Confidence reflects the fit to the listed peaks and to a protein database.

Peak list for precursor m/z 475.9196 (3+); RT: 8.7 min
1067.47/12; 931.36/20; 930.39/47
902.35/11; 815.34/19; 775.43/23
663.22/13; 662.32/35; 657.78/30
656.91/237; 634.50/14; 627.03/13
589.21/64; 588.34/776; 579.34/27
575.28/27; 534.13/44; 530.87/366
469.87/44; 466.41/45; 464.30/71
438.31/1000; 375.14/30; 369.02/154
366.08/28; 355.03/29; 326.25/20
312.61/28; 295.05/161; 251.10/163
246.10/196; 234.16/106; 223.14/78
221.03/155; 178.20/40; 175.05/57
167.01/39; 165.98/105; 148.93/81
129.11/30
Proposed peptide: LHDERLSTVEAR
Assignment confidence: confident, 99%
Calculated monoisotopic mass: 1424.7372 Da
Precursor mass error: -0.2 ppm
Intensity explained: 71%
Bond coverage: 10 of 11
Neutral mass: 1424.737 Da
Residues the ladder does not order: T8-V9
Annotated peaks: 175.05 = y1+, 223.14 = a2+, 246.10 = y2+, 251.10 = b2+, 326.25 = b5++, 366.08 = b3+, 375.14 = y3+, 438.31 = y11+++, 466.41 = y8++, 469.87 = precursor-H2O+++, 530.87 = y9++, 575.28 = y5+, 579.34 = y10-H2O++, 588.34 = y10++, 656.91 = y11++, 662.32 = y6+, 663.22 = y6+ 13C, 775.43 = y7+

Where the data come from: Digestion protease: trypsin. Acquired on Orbitrap Fusion with HCD. Low-resolution MS/MS; allow 0.5 m/z on fragment masses.